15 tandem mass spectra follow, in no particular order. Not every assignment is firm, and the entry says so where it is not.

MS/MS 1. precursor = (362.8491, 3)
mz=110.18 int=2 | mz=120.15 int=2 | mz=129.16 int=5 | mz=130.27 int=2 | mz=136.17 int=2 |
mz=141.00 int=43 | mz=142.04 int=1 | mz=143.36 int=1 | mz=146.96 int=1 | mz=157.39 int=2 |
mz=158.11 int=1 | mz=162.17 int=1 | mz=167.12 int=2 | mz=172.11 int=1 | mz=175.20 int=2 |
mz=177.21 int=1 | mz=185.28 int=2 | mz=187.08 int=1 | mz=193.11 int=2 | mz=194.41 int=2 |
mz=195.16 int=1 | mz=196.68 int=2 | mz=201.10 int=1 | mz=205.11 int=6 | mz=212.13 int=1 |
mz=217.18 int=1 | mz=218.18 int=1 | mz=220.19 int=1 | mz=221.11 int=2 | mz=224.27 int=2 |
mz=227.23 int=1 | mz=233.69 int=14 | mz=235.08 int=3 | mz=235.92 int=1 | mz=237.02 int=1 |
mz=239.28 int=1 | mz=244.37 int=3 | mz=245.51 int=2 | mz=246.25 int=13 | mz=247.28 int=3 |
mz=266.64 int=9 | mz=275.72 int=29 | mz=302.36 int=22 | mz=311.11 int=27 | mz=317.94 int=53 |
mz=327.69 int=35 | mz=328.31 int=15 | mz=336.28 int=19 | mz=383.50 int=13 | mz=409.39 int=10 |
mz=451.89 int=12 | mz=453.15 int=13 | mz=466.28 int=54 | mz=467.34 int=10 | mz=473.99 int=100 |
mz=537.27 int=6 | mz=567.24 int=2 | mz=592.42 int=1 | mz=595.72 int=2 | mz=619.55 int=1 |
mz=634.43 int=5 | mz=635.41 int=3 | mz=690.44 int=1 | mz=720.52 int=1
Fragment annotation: 175.20 = y1 +R | 409.39 = y3 +PH | 205.11 = y3^2 | 311.11 = y5^2 +PD | 466.28 = b5 | 233.69 = b5^2 | 302.36 = y5-H2O^2 | 467.34 = b5 M+1
Possible identities:
1) EPAAPPDPHR [likely, 65%]

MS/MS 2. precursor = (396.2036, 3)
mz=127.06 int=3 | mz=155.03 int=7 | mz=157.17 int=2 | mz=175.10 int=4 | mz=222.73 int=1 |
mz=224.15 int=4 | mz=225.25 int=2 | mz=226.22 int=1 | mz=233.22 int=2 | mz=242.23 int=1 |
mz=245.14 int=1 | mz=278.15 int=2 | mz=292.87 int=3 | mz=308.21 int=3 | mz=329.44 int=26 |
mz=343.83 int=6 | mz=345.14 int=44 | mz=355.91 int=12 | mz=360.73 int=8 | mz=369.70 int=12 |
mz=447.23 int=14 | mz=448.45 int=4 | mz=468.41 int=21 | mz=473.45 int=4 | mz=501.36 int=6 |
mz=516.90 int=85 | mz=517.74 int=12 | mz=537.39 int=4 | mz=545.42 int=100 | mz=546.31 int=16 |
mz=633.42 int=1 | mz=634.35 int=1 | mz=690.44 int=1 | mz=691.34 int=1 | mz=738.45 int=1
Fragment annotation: 545.42 = y5 | 175.10 = b2 +SS | 546.31 = y5 M+1
Possible identities:
1) SSAPTTPPSVDK [likely, 80%]

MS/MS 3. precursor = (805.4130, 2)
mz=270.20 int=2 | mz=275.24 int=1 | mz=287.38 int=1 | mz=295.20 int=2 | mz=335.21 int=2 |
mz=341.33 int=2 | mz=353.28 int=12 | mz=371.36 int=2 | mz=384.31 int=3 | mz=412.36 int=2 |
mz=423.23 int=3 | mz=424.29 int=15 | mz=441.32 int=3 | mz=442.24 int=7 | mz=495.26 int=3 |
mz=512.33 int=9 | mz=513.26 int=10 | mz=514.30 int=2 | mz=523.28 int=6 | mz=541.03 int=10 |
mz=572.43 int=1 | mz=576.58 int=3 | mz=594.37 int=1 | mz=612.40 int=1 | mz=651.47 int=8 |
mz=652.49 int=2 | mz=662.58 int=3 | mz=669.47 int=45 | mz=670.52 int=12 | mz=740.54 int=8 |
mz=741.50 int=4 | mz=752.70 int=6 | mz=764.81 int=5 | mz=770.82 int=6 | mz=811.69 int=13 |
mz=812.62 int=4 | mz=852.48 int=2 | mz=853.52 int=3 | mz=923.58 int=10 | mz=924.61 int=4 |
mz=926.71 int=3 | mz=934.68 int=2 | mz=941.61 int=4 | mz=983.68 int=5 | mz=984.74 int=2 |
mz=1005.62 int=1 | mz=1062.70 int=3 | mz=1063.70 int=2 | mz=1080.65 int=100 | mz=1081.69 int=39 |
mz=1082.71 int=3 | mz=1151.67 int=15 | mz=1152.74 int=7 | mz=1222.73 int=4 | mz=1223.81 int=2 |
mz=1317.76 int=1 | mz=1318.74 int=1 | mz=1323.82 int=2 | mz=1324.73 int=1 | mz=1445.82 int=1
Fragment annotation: 572.43 = y5 | 669.47 = y6 +P | 740.54 = y7 +A | 811.69 = y8 +A | 926.71 = y9 +D | 983.68 = y10 +G | 1080.65 = y11 +P | 541.03 = y11^2 | 1151.67 = y12 +A | 576.58 = y12^2 | 1222.73 = y13 +A | 662.58 = y14^2 +T | 941.61 = b11 | 651.47 = y6-H2O | 1062.70 = y11-H2O | 270.20 = b3-NH3 | 371.36 = b4-NH3 | 441.32 = b5-H2O | 442.24 = b5-NH3 | 512.33 = b6-H2O | 513.26 = b6-NH3 | 852.48 = b10-H2O | 853.52 = b10-NH3 | 923.58 = b11-H2O | 1445.82 = b16-H2O | 514.30 = b6-NH3 M+1 | 670.52 = y6 M+1 | 812.62 = y8 M+1 | 984.74 = y10 M+1 | 1081.69 = y11 M+1 | 1152.74 = y12 M+1 | 1223.81 = y13 M+1
Possible identities:
1) QSATAAPGDAAPPAEKK [confident, 99%]

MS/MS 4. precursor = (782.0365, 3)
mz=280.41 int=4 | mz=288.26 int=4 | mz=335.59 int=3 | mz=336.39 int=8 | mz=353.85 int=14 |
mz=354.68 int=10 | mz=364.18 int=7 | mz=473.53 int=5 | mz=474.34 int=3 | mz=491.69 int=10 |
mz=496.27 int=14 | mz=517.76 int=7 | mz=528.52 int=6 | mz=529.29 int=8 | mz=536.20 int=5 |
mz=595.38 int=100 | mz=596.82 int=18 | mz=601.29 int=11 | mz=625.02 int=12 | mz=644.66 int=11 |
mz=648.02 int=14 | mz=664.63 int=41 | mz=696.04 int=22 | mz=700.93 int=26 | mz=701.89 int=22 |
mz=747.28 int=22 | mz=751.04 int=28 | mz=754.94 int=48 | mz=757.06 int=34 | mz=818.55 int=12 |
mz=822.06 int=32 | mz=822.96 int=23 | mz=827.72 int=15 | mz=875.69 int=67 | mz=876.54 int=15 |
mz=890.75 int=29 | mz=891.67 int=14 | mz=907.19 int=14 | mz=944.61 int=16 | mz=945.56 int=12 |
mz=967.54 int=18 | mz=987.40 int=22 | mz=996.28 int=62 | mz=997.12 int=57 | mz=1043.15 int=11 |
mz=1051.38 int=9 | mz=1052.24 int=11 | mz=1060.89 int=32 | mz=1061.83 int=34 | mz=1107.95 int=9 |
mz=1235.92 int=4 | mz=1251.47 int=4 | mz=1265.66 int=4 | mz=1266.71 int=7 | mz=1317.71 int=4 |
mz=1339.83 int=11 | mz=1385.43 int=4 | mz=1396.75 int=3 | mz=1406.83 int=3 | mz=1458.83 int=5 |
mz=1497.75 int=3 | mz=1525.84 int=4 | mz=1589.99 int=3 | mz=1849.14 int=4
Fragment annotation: 496.27 = y4 | 595.38 = y5 +V | 944.61 = y8 +PHD | 648.02 = y11^2 +GHR | 529.29 = y14^3 +GPH | 822.06 = y15^2 +G | 890.75 = y16^2 +H | 967.54 = y18^2 +PG | 996.28 = y19^2 +G | 664.63 = y19^3 | 1060.89 = y20^2 +E | 353.85 = b3 +SHE | 700.93 = b14^2 | 1497.75 = b15 +P | 875.69 = b17^2 +HD | 1051.38 = y20-H2O^2 | 987.40 = y19-NH3^2 or y19-H2O^2 | 945.56 = y8 M+1
Possible identities:
1) SHEGPGHGGPHGHRPHDVPSHR [confident, 99%]

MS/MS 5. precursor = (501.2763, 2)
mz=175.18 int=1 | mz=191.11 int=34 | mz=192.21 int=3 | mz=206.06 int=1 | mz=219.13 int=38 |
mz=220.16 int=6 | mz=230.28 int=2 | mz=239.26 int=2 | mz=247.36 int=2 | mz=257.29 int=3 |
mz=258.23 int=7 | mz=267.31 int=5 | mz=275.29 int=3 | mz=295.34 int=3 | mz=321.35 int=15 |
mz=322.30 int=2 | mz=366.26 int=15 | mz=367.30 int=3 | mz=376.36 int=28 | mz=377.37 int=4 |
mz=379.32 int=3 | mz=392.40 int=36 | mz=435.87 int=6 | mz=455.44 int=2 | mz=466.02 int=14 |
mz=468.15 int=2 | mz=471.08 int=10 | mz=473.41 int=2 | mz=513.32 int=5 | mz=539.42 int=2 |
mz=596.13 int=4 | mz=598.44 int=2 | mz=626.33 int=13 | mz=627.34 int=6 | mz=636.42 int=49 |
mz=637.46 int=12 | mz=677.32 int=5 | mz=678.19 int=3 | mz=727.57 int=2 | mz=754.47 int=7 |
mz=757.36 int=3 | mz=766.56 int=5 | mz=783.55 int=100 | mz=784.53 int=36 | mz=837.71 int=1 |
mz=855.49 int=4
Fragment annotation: 275.29 = y2 +KK | 376.36 = y3 +T | 513.32 = b4 | 626.33 = b5 +L | 855.49 = b7 +TK | 257.29 = y2-H2O | 258.23 = y2-NH3 | 598.44 = a5 | 377.37 = y3 M+1 | 627.34 = b5 M+1
Possible identities:
1) M[Oxidation]LDHLTKK [possible, 50%]
2) MLDH[Oxidation]LTKK [possible, 40%]

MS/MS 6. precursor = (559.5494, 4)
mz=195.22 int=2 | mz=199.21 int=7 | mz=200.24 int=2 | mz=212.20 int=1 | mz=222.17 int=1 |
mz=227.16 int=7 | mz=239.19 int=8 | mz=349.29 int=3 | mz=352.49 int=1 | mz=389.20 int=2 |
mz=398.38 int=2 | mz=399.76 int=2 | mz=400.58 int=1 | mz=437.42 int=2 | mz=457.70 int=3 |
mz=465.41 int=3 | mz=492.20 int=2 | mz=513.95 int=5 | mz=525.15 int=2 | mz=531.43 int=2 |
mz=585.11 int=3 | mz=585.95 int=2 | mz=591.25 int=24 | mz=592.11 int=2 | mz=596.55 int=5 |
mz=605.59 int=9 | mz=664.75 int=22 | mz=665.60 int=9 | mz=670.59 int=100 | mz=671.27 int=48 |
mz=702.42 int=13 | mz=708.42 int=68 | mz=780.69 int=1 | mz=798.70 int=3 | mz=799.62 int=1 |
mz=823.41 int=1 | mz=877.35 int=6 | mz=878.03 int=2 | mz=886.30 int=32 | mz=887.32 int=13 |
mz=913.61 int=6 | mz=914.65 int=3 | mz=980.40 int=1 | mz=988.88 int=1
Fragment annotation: 913.61 = y7 | 513.95 = y8^2 +I | 708.42 = y18^3 | 492.20 = b5 | 591.25 = b6 +V | 605.59 = b11^2 or y15^3 | 592.11 = b6 M+1 | 914.65 = y7 M+1
Possible identities:
1) IHVAAVPQMDFISKNFVYR [likely, 70%]

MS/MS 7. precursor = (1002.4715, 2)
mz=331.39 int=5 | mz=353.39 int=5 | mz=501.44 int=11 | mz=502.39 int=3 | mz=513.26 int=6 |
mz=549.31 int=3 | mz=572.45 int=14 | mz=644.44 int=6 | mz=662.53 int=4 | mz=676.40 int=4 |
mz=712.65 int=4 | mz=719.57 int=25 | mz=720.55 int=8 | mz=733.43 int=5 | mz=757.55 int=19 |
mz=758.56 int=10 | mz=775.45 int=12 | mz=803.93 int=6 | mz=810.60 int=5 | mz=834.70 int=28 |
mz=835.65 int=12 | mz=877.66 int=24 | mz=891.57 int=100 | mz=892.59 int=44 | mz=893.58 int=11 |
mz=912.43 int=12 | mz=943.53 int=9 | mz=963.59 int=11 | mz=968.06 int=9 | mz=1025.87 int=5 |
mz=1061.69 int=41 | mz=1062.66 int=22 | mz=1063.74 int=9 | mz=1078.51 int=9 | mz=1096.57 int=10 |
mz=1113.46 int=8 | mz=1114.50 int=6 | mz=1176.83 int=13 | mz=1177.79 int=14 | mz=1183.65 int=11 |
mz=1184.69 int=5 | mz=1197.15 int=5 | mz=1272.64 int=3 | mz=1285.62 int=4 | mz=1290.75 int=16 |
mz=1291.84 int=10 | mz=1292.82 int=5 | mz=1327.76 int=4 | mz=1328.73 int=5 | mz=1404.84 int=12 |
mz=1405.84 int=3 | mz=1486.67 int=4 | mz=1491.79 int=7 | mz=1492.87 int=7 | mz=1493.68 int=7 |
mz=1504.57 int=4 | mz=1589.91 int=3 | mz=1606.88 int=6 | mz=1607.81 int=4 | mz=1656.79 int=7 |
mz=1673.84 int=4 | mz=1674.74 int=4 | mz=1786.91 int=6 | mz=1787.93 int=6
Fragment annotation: none
Possible identities: no peptide assigned

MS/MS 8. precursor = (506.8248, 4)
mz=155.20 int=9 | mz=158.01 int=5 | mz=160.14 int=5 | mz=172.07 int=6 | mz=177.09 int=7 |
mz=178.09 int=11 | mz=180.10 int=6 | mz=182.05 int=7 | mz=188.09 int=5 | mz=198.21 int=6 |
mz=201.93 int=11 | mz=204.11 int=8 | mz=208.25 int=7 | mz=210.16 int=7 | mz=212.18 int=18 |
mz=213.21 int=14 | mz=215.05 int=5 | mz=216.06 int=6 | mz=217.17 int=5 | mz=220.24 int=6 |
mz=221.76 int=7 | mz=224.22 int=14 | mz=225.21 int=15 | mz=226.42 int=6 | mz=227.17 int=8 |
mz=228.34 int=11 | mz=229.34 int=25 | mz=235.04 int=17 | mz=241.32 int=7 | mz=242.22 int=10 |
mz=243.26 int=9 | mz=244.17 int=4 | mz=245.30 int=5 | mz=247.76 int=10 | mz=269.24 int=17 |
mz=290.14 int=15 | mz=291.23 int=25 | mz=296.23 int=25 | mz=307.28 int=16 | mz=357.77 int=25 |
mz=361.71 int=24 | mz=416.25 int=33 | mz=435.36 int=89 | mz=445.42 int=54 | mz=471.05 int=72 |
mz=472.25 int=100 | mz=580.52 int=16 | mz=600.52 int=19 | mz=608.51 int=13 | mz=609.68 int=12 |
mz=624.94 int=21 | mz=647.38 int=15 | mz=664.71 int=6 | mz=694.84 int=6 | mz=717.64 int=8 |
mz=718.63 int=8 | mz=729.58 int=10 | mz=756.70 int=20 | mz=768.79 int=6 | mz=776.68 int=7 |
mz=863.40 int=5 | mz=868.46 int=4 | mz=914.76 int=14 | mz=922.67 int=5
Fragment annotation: none
Possible identities: unknown

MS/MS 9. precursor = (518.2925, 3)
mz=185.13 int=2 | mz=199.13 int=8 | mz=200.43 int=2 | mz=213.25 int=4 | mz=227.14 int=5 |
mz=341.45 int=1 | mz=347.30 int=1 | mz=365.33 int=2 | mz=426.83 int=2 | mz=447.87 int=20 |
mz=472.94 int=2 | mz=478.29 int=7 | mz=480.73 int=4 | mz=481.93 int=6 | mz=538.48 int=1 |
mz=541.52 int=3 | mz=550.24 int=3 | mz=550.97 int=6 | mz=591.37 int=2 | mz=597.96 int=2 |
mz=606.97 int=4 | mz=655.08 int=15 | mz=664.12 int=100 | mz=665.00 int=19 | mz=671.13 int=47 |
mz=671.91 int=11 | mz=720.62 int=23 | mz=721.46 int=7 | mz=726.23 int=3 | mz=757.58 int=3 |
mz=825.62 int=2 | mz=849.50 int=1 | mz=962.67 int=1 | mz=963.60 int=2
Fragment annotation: none
Possible identities: not identified

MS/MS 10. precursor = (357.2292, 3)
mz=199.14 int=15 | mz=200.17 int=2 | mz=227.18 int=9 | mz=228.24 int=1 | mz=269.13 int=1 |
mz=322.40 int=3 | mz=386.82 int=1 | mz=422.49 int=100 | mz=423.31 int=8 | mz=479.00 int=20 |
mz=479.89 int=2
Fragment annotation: 422.49 = y8^2 | 479.00 = y9^2 +I | 227.18 = b2 +II | 199.14 = a2
Possible identities:
1) IIISGVPSRK [likely, 70%]

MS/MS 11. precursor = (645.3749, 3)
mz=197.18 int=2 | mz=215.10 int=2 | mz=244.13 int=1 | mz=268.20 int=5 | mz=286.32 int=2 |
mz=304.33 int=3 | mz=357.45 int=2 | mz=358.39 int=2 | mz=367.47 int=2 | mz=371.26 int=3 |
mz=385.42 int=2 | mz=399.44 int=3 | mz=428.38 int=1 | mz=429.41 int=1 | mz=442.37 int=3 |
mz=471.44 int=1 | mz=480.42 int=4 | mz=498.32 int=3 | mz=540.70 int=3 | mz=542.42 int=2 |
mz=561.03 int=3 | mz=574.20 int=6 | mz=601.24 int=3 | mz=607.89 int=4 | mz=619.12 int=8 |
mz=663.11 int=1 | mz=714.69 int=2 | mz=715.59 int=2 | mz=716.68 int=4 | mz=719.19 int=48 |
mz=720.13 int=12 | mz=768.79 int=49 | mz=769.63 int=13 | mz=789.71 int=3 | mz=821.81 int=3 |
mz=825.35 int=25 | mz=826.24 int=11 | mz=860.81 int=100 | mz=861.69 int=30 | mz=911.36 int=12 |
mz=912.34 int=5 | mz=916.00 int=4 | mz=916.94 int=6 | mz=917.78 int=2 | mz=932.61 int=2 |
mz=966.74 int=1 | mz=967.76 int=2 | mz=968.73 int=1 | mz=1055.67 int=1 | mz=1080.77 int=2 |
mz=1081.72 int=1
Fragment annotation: none
Possible identities: unassigned

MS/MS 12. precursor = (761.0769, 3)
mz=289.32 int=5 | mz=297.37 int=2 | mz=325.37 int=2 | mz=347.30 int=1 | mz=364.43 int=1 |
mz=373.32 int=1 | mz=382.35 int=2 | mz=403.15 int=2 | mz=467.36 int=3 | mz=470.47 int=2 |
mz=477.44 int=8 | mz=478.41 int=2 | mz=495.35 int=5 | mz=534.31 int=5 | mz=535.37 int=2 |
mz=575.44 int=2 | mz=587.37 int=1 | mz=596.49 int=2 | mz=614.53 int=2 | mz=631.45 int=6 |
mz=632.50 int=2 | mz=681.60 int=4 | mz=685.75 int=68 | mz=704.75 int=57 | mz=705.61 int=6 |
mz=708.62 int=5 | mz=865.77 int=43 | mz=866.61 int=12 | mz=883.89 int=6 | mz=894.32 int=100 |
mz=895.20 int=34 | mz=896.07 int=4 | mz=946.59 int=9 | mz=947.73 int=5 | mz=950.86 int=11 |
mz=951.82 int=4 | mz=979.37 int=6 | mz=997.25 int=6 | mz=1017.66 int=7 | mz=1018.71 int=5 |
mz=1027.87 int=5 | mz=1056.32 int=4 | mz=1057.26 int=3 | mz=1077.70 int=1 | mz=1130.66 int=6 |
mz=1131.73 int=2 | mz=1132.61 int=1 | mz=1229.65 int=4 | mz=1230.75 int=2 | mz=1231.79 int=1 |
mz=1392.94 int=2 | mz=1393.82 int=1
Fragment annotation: none
Possible identities: unidentified

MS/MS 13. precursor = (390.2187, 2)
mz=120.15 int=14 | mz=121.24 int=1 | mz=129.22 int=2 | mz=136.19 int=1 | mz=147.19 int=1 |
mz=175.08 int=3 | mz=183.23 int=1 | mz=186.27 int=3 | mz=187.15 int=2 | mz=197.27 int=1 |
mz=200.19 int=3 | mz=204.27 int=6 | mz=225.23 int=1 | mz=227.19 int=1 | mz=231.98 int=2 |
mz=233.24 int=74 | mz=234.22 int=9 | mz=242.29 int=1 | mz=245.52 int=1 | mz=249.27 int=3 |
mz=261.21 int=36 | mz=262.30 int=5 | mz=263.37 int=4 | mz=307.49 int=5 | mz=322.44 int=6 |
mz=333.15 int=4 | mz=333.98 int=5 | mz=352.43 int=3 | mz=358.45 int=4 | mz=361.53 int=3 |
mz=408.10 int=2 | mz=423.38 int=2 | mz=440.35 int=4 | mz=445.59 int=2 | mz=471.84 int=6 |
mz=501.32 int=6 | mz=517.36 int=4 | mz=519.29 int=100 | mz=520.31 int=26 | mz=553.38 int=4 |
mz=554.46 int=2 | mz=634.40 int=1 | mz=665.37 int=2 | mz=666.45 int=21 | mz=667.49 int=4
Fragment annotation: 147.19 = y1 +K | 234.22 = y2 +S | 519.29 = y5 +PST | 666.45 = y6 +F | 261.21 = b2 +LF | 501.32 = y5-H2O | 233.24 = a2 | 120.15 = immonium F | 520.31 = y5 M+1 | 667.49 = y6 M+1
Possible identities:
1) LFPSTSK [likely, 80%]

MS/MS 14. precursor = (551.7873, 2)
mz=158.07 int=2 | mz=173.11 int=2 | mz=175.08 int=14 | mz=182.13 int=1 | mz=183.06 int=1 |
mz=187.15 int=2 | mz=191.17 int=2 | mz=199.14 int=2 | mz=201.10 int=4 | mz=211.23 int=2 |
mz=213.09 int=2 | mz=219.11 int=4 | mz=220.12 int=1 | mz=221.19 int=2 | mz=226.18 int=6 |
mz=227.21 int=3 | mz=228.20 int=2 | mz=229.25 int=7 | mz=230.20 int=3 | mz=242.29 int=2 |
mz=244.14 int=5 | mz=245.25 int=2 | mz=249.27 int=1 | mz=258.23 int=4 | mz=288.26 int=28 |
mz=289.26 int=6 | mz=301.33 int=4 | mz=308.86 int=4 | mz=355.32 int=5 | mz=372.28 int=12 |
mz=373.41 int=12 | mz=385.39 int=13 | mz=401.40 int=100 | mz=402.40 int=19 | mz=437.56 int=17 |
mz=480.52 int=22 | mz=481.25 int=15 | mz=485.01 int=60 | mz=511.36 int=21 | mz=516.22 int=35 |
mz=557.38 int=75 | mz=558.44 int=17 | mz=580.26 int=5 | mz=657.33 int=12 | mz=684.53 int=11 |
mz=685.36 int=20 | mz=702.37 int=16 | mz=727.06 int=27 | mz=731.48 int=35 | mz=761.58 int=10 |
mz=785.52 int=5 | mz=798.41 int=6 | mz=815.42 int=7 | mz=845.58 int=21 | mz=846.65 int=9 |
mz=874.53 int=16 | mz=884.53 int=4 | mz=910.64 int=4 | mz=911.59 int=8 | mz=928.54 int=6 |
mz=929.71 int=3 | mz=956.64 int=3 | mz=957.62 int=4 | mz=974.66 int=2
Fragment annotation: 175.08 = y1 +R | 288.26 = y2 +L | 385.39 = y3 +P | 731.48 = y6 +MTN | 974.66 = y8 +DK | 244.14 = b2 +QD | 372.28 = b3 +K | 815.42 = b7 | 928.54 = b8 +L | 956.64 = y8-H2O | 957.62 = y8-NH3 | 226.18 = b2-H2O | 355.32 = b3-NH3 | 798.41 = b7-NH3 | 910.64 = b8-H2O | 911.59 = b8-NH3 | 929.71 = b8 M+1
Possible identities:
1) QDKMTNPLR [likely, 70%]

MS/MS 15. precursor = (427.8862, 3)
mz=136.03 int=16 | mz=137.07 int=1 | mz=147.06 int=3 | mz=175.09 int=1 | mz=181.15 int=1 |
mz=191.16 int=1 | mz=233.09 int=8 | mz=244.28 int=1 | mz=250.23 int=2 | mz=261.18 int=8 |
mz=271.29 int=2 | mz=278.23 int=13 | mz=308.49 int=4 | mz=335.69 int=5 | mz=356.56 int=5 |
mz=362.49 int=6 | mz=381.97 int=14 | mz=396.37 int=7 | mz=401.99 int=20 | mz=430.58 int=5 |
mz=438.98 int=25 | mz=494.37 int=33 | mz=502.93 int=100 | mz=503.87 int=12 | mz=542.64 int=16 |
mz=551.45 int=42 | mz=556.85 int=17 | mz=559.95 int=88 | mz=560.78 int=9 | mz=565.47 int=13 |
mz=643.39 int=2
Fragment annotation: none
Possible identities: no peptide assigned

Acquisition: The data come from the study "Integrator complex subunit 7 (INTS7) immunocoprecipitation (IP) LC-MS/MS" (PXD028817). Species sampled: Mus musculus. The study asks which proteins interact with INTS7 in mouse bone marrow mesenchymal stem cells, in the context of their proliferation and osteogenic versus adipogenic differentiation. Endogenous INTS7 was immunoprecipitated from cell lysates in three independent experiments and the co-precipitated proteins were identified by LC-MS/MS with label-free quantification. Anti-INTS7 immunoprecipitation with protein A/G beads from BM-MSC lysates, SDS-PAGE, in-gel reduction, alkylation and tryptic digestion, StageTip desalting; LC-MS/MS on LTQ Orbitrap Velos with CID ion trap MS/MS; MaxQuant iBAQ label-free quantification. The proteins underwent trypsin digestion. The instrument used was LTQ Orbitrap Velos. Fragment tolerance: 0.5 m/z.